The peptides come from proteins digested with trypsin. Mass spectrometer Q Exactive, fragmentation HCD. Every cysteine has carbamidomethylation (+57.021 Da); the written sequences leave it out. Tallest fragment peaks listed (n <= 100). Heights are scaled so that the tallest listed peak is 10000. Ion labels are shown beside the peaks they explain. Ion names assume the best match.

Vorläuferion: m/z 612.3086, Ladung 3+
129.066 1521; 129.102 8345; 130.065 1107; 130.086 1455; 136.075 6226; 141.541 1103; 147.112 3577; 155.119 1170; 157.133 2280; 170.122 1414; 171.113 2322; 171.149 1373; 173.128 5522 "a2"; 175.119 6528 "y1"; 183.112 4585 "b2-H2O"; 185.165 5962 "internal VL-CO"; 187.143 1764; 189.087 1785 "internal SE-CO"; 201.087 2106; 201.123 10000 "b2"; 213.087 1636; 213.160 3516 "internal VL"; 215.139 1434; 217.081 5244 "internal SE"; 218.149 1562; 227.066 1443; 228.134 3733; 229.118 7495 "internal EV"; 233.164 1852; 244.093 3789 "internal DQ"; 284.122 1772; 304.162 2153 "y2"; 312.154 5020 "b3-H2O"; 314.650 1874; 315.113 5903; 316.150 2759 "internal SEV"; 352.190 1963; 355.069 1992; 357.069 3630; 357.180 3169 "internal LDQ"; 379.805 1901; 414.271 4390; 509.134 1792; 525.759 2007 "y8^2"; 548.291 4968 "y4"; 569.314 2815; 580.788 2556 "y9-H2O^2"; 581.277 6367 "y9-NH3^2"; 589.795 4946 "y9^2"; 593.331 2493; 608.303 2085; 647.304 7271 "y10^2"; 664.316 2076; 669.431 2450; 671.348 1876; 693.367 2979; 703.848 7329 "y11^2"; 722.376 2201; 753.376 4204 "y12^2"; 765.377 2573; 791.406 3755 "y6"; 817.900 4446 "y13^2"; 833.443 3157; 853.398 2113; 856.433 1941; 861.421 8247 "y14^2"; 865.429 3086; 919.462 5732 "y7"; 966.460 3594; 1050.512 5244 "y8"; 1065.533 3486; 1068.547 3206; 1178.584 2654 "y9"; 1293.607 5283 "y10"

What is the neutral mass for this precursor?
1833.904 Da, i.e. (m/z − 1.00728) × 3.

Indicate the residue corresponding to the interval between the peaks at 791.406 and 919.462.
The spacing of 128.056 matches glutamine (Q), whose residue mass is 128.059.

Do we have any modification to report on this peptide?
None to report.

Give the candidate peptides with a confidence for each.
{"LSEVLDQMQKDMLER": "99%"}

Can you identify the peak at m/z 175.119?
The annotation at m/z 175.119 is y1, which stands for the last residue (R), charge 1+.

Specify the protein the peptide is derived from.
Proline--tRNA ligase (proS, B0MEL1, Anaerostipes caccae), residues 382 to 396.

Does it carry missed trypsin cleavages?
Total missed: 1 (after K10).

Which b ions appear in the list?
b2.